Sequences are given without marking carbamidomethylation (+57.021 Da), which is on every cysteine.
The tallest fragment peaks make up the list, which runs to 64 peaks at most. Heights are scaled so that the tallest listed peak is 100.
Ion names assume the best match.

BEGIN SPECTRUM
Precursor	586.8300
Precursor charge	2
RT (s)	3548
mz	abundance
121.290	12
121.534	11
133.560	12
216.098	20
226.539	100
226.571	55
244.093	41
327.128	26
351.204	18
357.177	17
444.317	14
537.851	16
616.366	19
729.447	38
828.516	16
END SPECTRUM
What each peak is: 244.093 (b2); 729.447 (y7); 327.128 (b3-H2O); 216.098 (a2); 616.366 (y6); 357.177 (int(IGDA)); 828.516 (y8); 444.317 (y4)
Peptide matches: {"NETVIGDAILK": "very high"}
PTMs: none | Molecular formula: C51H89N13O18 | Precursor error: +0.5 ppm | Intensity explained: 46% | Cleavages seen: 5 of 10 | Measured neutral mass: 1171.645 Da

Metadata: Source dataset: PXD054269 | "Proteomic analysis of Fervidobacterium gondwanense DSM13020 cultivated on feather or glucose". Sample organism: Fervidobacterium gondwanense DSM 13020. Experimental condition: strain: DSM 13020; genome: CP126501. Proteins were cut into peptides with trypsin. The data come from Orbitrap Exploris 480.